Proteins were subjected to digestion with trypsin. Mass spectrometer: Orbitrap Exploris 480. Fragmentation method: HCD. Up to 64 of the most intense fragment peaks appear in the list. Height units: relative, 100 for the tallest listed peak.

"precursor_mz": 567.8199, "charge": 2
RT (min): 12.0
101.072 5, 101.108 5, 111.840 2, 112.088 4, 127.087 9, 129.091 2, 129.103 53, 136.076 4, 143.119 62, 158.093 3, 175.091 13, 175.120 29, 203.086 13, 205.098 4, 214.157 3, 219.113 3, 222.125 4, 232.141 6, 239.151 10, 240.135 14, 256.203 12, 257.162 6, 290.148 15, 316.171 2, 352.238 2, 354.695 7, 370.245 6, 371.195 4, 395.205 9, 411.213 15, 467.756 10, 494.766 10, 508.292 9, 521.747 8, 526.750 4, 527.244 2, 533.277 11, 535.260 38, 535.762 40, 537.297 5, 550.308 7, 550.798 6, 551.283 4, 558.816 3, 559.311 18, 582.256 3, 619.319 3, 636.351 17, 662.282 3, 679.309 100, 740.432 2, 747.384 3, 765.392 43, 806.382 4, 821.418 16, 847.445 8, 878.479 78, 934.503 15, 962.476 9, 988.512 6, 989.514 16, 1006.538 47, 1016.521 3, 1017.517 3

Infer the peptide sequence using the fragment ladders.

Neutral precursor mass: 1133.625 Da, from m/z 567.8199 at charge 2+.

y series from the C-terminal end, starting value H2O + H+ (19.018):
y1 175.120: +156.102 = R
y2 232.141: +57.021 = G
y3 395.205: +163.064 = Y
y4 508.292: +113.087 = L/I
y5 636.351: +128.059 = Q
y6 765.392: +129.041 = E
y7 878.479: +113.087 = L/I
y8 1006.538: +128.059 = Q
How far from the last y ion to MH+? 128.09 = K

b-ion series, N-terminus onward, starting at 1.007 (a proton):
b2 257.162: +256.155 = possibly K + Q
b3 370.245: +113.083 = L/I
b 740.432: +370.187 = residues left unassigned
MH+ - H2O - last b ion: 376.19 = residues left unassigned

Peptide matched to the spectrum: KQIEQLYGR, computed mass 1133.619 Da. Note that the steps do not separate L from I.

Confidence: 0.99
Interpreted peaks: 101.07 (immonium Q) | 101.11 (a1) | 112.09 (immonium R-NH3) | 136.08 (immonium Y) | 158.09 (y1-NH3) | 175.12 (y1) | 232.14 (y2) | 239.15 (b2-H2O) | 240.14 (b2-NH3) | 257.16 (b2) | 352.24 (b3-H2O) | 370.25 (b3) | 371.20 (internal QIE) | 395.21 (y3) | 494.77 (y8-H2O++) | 508.29 (y4) | 558.82 (parent-H2O++) | 559.31 (parent-NH3++) | 619.32 (y5-NH3) | 636.35 (y5) | 740.43 (b6) | 747.38 (y6-H2O) | 765.39 (y6) | 878.48 (y7) | 989.51 (y8-NH3) | 1006.54 (y8)